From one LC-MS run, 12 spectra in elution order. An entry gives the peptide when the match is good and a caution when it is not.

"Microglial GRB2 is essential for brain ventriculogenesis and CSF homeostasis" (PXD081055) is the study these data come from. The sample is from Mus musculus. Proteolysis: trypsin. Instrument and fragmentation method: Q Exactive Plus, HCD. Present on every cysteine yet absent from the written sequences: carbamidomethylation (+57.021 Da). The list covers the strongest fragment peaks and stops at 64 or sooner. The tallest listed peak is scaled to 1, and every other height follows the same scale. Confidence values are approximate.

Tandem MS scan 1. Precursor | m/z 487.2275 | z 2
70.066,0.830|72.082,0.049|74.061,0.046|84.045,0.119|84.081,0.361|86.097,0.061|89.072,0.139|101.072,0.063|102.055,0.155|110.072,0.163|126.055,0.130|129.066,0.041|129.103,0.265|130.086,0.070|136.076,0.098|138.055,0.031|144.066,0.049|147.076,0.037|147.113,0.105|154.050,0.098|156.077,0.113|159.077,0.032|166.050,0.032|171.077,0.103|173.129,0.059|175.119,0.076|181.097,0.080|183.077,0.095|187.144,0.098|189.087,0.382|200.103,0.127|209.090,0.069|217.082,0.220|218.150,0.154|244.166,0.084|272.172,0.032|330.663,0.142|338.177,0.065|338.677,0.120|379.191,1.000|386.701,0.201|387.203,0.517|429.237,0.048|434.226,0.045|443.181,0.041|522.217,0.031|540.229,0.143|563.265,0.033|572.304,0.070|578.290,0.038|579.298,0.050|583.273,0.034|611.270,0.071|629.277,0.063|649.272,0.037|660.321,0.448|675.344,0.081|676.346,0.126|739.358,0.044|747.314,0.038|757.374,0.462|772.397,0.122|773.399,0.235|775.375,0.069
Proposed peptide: SEPPESEAK - 0.99
Peak annotations: 147.11 -> y1, 218.15 -> y2, 434.23 -> y4, 563.27 -> y5, 660.32 -> y6, 330.66 -> y6++, 757.37 -> y7, 379.19 -> y7++, 217.08 -> b2, 540.23 -> b5, 129.10 -> y1-H2O, 130.09 -> y1-NH3, 739.36 -> y7-H2O, 522.22 -> b5-H2O, 189.09 -> a2, 443.18 -> PESE internal, 611.27 -> PPESEA internal, 70.07 -> immonium P, 84.05 -> immonium E-H2O, 84.08 -> immonium K-NH3, 102.06 -> immonium E

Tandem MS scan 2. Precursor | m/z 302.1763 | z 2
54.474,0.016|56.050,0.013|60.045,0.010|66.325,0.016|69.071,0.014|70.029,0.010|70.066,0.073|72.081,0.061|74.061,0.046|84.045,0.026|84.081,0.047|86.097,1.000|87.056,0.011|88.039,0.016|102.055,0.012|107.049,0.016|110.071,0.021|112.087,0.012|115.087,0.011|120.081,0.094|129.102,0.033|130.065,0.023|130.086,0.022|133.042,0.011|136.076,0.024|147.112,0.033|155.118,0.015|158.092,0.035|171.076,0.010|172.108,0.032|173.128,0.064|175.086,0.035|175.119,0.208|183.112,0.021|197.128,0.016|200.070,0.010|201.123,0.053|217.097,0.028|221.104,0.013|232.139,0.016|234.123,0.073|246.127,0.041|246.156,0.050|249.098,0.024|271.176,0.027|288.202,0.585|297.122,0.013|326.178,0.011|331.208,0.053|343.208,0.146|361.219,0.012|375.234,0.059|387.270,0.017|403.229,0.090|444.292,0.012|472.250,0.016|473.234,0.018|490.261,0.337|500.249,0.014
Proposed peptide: unidentified

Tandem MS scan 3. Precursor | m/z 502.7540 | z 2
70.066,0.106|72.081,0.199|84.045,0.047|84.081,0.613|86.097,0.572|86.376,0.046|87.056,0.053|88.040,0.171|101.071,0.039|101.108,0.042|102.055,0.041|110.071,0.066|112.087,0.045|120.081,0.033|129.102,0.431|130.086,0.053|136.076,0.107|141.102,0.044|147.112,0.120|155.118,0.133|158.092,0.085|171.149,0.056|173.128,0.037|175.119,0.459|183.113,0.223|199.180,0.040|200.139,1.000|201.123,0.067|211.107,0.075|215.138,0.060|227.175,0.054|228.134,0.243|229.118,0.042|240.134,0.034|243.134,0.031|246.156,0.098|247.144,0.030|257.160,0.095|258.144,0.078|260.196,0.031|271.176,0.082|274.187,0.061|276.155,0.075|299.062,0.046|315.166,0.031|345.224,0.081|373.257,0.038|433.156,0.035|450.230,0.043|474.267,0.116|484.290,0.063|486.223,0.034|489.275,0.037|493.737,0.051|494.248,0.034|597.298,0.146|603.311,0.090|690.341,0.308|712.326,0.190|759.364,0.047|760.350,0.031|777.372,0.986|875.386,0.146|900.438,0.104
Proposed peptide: NLSSEEVAR - 0.99
Peak annotations: 175.12 -> y1, 246.16 -> y2, 345.22 -> y3, 474.27 -> y4, 603.31 -> y5, 690.34 -> y6, 777.37 -> y7, 228.13 -> b2, 315.17 -> b3, 158.09 -> y1-NH3, 760.35 -> y7-NH3, 211.11 -> b2-NH3, 87.06 -> a1, 200.14 -> a2, 173.13 -> LS-CO internal, 183.11 -> LS-H2O internal, 201.12 -> LS internal, 229.12 -> EV internal, 433.16 -> SSEE internal, 72.08 -> immonium V, 84.05 -> immonium E-H2O, 86.10 -> immonium L/I, 102.06 -> immonium E, 112.09 -> immonium R-NH3

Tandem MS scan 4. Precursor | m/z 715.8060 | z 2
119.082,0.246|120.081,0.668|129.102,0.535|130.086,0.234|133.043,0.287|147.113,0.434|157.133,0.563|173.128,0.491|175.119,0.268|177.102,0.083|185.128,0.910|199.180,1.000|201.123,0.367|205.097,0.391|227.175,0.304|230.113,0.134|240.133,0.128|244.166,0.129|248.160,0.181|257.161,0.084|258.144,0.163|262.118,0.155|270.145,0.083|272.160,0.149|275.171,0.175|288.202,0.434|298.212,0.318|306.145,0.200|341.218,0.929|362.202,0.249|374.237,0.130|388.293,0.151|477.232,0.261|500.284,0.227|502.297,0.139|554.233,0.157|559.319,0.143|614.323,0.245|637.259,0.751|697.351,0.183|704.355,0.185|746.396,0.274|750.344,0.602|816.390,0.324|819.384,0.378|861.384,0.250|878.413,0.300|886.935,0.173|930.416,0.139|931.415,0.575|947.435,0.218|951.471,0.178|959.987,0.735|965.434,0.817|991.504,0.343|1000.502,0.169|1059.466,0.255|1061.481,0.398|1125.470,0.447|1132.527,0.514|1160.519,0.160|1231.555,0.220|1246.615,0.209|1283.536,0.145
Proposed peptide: FGTCSQLCN[Deamidated]NTK - 0.90; else FGTCSQLCNN[Deamidated]TK - 0.05
Peak annotations under the best match: 147.11 -> y1, 248.16 -> y2, 362.20 -> y3, 477.23 -> y4, 637.26 -> y5, 750.34 -> y6, 965.43 -> y8, 1125.47 -> y9, 1283.54 -> y11, 205.10 -> b2, 306.15 -> b3, 129.10 -> y1-H2O, 130.09 -> y1-NH3, 861.38 -> y7-NH3, 554.23 -> y9-H2O++, 177.10 -> a2, 120.08 -> immonium F, 133.04 -> immonium C(cam)

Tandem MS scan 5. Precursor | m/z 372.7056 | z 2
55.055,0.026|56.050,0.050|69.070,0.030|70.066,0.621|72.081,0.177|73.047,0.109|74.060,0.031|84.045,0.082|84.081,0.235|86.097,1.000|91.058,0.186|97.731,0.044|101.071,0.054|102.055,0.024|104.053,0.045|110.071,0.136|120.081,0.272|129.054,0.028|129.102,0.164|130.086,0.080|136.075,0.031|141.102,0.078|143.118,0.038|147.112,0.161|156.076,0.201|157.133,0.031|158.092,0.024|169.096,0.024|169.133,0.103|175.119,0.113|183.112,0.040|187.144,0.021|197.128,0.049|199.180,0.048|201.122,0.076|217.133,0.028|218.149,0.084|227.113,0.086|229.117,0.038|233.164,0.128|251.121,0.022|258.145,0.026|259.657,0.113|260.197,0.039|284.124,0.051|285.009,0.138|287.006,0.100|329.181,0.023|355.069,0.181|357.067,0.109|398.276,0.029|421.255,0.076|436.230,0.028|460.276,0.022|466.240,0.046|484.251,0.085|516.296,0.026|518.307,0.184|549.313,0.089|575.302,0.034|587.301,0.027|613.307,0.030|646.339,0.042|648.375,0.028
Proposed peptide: none found

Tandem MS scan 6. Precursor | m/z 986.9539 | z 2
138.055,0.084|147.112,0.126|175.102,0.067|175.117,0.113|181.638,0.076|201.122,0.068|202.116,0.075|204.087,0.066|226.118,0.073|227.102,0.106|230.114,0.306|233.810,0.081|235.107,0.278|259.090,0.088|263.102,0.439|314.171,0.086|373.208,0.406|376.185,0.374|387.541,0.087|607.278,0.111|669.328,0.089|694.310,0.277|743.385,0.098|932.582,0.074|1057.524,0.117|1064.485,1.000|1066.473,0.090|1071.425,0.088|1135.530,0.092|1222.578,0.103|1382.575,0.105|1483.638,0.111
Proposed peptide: DFLLTCSAPCITQSCAK selected as M+1 - 0.99
Peak annotations: 147.11 -> y1, 694.31 -> y6, 1064.49 -> y9, 1135.53 -> y10, 1222.58 -> y11, 1382.58 -> y12, 1483.64 -> y13, 263.10 -> b2, 376.19 -> b3, 201.12 -> y2-NH3, 235.11 -> a2, 230.11 -> TQ internal

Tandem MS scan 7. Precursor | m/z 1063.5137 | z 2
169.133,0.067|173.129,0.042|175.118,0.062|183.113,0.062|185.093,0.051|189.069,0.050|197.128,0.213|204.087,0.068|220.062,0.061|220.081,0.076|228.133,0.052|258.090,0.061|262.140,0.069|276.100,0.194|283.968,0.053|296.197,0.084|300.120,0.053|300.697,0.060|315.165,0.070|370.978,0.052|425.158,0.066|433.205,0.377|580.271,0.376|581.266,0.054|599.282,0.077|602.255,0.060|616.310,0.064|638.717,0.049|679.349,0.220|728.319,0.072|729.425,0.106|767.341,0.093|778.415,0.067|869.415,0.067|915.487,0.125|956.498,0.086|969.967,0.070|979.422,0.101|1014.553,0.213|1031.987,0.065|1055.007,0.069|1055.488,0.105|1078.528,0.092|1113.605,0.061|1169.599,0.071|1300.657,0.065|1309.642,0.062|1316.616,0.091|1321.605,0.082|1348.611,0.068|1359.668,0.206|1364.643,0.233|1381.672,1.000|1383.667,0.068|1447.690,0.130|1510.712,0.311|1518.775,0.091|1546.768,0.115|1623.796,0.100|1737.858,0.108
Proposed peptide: GMSLNLEPDNVGVVVFGNDK plus a sodium ion in place of a proton (+21.982 Da), site not determined - 0.90
Peak annotations: 262.14 -> y2, 433.21 -> y4, 580.27 -> y5, 679.35 -> y6, 778.42 -> y7, 1359.67 -> y13, 1510.71 -> y14, 1623.80 -> y15, 1737.86 -> y16, 869.42 -> y16++, 189.07 -> b2, 276.10 -> b3, 616.31 -> b6, 767.34 -> b7, 979.42 -> b9, 1348.61 -> b13, 1447.69 -> b14, 1546.77 -> b15, 258.09 -> b3-H2O, 599.28 -> b6-NH3, 1055.01 -> precursor-NH3++, 228.13 -> LN internal, 315.17 -> SLN internal

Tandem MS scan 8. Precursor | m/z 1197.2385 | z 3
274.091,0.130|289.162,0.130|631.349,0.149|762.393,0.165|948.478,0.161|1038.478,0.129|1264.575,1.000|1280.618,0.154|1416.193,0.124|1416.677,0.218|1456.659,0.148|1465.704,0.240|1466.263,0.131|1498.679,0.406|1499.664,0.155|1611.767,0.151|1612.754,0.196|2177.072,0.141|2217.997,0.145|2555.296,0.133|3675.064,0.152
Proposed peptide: VTAGDSEVEAAAQ[Deamidated]AAGIHDAILSFPEGYETQVGER - 0.45
Peak annotations: 1038.48 -> y9, 1264.58 -> y11, 1498.68 -> y13, 1611.77 -> y14, 1280.62 -> y24++, 1416.19 -> y27++, 1465.70 -> y28++

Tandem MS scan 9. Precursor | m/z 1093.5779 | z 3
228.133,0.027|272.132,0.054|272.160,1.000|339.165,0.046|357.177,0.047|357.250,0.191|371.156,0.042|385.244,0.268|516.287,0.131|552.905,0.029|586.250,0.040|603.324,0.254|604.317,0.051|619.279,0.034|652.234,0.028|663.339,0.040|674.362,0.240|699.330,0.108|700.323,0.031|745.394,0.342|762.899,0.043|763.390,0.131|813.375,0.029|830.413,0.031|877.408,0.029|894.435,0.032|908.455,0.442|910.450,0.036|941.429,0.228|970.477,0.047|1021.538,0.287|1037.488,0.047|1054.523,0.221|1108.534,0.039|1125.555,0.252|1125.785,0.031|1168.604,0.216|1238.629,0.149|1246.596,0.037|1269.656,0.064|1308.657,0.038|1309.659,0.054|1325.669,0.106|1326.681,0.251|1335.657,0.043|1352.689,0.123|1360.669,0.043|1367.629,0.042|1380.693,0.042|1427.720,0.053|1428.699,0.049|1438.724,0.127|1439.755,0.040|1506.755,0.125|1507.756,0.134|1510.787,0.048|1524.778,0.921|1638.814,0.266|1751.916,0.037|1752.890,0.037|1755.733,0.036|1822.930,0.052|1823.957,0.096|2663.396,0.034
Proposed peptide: LMGGLDMLILNHITQTSLSLFHDDIHSVR selected as M+2 - 0.50; else LMGGLDMLILN[Deamidated]HITQTSLSLFHDDIHSVR selected as M+1 - 0.10
Peak annotations under the best match: 1125.56 -> y9, 1238.63 -> y10, 1325.67 -> y11, 663.34 -> y11++, 1438.72 -> y12, 763.39 -> y13++, 1308.66 -> b12, 1751.92 -> b16, 1108.53 -> y9-NH3, 1507.76 -> y13-H2O, 700.32 -> b7-H2O, 1309.66 -> b12 isotope, 1326.68 -> y11 isotope

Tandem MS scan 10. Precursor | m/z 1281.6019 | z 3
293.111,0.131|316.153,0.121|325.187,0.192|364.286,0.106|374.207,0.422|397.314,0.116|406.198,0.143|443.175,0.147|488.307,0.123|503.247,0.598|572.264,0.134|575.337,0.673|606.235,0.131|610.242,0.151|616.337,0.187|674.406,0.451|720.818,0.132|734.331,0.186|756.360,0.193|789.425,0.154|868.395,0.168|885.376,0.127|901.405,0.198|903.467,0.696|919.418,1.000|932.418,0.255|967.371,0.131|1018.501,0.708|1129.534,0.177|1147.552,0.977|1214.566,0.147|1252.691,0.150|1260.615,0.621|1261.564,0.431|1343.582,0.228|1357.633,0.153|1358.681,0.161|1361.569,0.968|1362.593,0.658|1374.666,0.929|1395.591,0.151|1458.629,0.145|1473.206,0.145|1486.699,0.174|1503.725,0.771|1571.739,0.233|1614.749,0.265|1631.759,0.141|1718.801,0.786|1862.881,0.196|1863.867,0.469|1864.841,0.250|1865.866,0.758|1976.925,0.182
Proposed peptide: FTYSEKYPDETPLYEIFSQENLEDNDVSDILK selected as M+1 - 0.99
Peak annotations: 488.31 -> y4, 575.34 -> y5, 674.41 -> y6, 789.43 -> y7, 903.47 -> y8, 1018.50 -> y9, 1147.55 -> y10, 1260.62 -> y11, 1374.67 -> y12, 1503.73 -> y13, 1631.76 -> y14, 1718.80 -> y15, 1865.87 -> y16, 756.36 -> b6, 919.42 -> b7, 1361.57 -> b11, 1458.63 -> b12, 1571.74 -> b13, 1863.87 -> b15, 932.42 -> b15++, 1976.93 -> b16, 1129.53 -> y10-H2O, 1357.63 -> y12-NH3, 1486.70 -> y13-NH3, 1614.75 -> y14-NH3, 610.24 -> b5-H2O, 901.41 -> b7-H2O, 1343.58 -> b11-H2O, 720.82 -> b12-H2O++, 293.11 -> YE internal, 374.21 -> PLY internal, 406.20 -> LYE internal, 443.18 -> PDET internal, 503.25 -> PLYE internal

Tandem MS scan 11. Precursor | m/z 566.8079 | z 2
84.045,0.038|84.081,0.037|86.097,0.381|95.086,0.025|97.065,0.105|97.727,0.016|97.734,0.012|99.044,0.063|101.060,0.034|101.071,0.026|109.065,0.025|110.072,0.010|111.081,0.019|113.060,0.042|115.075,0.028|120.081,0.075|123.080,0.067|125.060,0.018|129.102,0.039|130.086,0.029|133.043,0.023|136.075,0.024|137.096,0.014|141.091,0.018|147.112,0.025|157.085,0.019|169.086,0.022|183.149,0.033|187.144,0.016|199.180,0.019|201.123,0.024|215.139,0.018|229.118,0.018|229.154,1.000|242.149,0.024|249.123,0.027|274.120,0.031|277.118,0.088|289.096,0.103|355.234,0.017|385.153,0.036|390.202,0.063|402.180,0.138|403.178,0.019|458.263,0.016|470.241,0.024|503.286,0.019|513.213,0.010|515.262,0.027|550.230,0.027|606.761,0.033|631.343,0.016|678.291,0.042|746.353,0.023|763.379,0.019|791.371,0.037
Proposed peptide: FELCQLLPL - 0.98
Peak annotations: 229.15 -> y2, 277.12 -> b2, 390.20 -> b3, 550.23 -> b4, 678.29 -> b5, 791.37 -> b6, 249.12 -> a2, 763.38 -> a6, 242.15 -> QL internal, 274.12 -> LC internal, 289.10 -> CQ internal, 355.23 -> QLL internal, 402.18 -> LCQ internal, 515.26 -> LCQL internal, 84.05 -> immonium E-H2O, 86.10 -> immonium L/I, 101.07 -> immonium Q, 120.08 -> immonium F, 133.04 -> immonium C(cam)

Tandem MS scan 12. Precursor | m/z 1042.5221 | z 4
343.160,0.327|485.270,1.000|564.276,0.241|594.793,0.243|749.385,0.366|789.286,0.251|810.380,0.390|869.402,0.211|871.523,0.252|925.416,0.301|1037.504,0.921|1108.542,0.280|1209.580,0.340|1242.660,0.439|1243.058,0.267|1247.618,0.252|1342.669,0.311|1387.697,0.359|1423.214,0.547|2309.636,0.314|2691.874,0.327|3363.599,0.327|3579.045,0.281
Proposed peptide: AALPSHVVTMLDN[Deamidated]FPTNLHPMSQLSAAITALNSESNFAR - 0.30; else AALPSHVVTMLDNFPTN[Deamidated]LHPMSQLSAAITALNSESNFAR - 0.10
Peak annotations under the best match: 810.38 -> y7, 1037.50 -> y9, 1108.54 -> y10, 1209.58 -> y11, 749.39 -> b14++, 1387.70 -> b26++, 1423.21 -> b27++